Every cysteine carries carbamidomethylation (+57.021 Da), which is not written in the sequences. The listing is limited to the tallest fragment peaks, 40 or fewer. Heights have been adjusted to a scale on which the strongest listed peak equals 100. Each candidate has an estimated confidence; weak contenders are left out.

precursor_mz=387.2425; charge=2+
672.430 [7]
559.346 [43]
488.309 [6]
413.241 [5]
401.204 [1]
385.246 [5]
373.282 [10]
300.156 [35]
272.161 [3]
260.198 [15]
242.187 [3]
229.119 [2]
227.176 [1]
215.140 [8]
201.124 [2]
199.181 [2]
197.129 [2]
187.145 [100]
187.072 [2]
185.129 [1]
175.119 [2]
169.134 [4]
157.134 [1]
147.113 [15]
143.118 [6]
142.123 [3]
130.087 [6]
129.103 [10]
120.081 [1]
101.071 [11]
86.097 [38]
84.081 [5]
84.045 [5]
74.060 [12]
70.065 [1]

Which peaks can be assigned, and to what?
- 147.11: y1 +K
- 260.20: y2 +I
- 373.28: y3 +I
- 488.31: y4 +N[Deamidated]
- 559.35: y5 +A
- 672.43: y6 +I
- 215.14: b2 +TI
- 401.20: b4 +AN[Deamidated]
- 129.10: y1-18
- 130.09: y1-17
- 242.19: y2-18
- 197.13: b2-18
- 74.06: a1
- 187.15: a2
- 157.13: internal IA-28
- 185.13: internal IA
- 187.07: internal AN[Deamidated]
- 199.18: internal II-28
- 201.12: internal N[Deamidated]I-28
- 227.18: internal II
- 229.12: internal N[Deamidated]I
- 300.16: internal IAN[Deamidated]
- 413.24: internal IAN[Deamidated]I
- 84.08: K-17 immonium
- 86.10: L/I immonium

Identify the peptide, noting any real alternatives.
#1 TIAN[Deamidated]IIK	0.99